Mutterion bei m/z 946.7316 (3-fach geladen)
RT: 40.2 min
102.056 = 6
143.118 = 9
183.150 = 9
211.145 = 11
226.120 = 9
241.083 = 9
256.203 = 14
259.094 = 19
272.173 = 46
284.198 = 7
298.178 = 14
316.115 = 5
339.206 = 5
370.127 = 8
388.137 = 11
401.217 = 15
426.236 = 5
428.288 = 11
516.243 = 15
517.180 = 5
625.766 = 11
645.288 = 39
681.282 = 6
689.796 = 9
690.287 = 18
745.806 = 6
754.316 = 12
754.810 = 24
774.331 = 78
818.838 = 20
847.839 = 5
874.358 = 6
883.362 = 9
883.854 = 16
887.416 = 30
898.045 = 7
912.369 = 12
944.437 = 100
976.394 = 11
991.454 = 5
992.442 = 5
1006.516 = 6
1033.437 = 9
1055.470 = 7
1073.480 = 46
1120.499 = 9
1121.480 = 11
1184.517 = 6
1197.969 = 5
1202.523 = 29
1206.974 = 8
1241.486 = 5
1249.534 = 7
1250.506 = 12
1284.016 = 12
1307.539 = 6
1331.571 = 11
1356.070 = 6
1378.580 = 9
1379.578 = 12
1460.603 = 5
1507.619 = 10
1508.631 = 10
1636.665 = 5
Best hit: GAPLSPDHSEEEEEEEEGLEEDEPR (confident)
Modifications: none; Cleavages seen: 17 of 24; Protein: Sarcoplasmic reticulum histidine-rich calcium-binding protein (HRC, P23327); Position in protein: 559-583; Observed mass: 2837.173 Da
What each peak is: 102.056 -> immonium E, 183.150 -> PL-CO internal, 211.145 -> PL internal, 226.120 -> b3, 241.083 -> EE-H2O internal, 259.094 -> EE internal, 272.173 -> y2, 298.178 -> PLS internal, 316.115 -> EEG internal, 339.206 -> b4, 370.127 -> EEE-H2O internal, 388.137 -> EEE internal, 401.217 -> y3, 426.236 -> b5, 516.243 -> y4, 517.180 -> EEEE internal, 645.288 -> y5, 689.796 -> b13(2+), 754.316 -> b14(2+), 774.331 -> y6, 818.838 -> b15(2+), 874.358 -> b16-H2O(2+), 883.362 -> b16(2+), 887.416 -> y7, 944.437 -> y8, 976.394 -> b18(2+), 991.454 -> b10, 1055.470 -> y9-H2O, 1073.480 -> y9, 1120.499 -> b11, 1184.517 -> y10-H2O, 1197.969 -> y20-H2O(2+), 1202.523 -> y10, 1206.974 -> y20(2+), 1241.486 -> y21-H2O(2+), 1249.534 -> b12, 1250.506 -> y21(2+), 1284.016 -> b23(2+), 1331.571 -> y11, 1378.580 -> b13, 1379.578 -> b13+i, 1460.603 -> y12, 1507.619 -> b14, 1508.631 -> b14+i, 1636.665 -> b15

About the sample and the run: Organism of origin: Homo sapiens. Recorded for this sample: clinical group: histologically normal; time: adult; material: heart; extract: basic reversed-phase peptide fractionation; method: basic reversed-phase fractionation, LTQ Orbitrap Velos; fraction: 23. Tandem mass spectra were obtained by HCD.